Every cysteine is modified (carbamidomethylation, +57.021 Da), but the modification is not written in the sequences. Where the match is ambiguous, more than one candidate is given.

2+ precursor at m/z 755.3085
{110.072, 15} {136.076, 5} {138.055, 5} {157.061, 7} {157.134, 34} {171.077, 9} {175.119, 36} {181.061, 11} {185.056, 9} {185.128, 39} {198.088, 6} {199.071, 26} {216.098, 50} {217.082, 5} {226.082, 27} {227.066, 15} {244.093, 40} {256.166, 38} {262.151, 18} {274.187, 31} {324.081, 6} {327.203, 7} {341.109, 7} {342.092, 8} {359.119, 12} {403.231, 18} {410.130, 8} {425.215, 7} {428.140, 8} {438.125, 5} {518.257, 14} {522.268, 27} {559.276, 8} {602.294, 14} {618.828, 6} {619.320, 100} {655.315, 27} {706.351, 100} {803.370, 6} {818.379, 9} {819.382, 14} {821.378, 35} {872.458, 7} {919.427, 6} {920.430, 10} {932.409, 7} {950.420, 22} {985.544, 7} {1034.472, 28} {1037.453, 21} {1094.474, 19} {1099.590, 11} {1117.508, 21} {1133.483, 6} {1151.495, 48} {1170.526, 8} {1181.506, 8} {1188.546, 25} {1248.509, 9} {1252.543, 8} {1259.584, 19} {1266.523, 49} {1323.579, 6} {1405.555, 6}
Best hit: NEDGGSEDSPPYSR
Est. probability: 0.99
Modified residues: none
Chemical formula: C60H88N18O28
Theoretical neutral mass: 1508.6015 Da
Precursor mass error: +0.6 ppm
Explained intensity: 59%
Backbone bonds with an ion: 12 of 13
Neutral mass: 1508.602 Da
Residues the ladder does not order: N1-E2
Peak assignments: 136.076: immonium Y; 175.119: y(1); 199.071: int. SE-H2O; 216.098: a(2); 217.082: int. SE; 226.082: b(2)-H2O; 227.066: b(2)-NH3; 244.093: b(2); 262.151: y(2); 341.109: b(3)-H2O; 342.092: b(3)-NH3; 359.119: b(3); 425.215: y(3); 522.268: y(4); 602.294: y(5)-NH3; 619.320: y(5); 706.351: y(6); 803.370: y(7)-H2O; 821.378: y(7); 932.409: y(8)-H2O; 950.420: y(8); 1037.453: y(9); 1094.474: y(10); 1133.483: y(11)-H2O; 1151.495: y(11); 1248.509: y(12)-H2O; 1266.523: y(12)

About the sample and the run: Species listed for the study: Spodoptera frugiperda and Trichoplusia ni. Sample details: strain: Sf21; material: cells; extract: tryptic peptides, high pH reversed-phase prefractionated; method: MaxQuant Andromeda peak list, HCD FTMS. Protein cleavage by trypsin. Note that fragments of known charge are reported as if singly charged.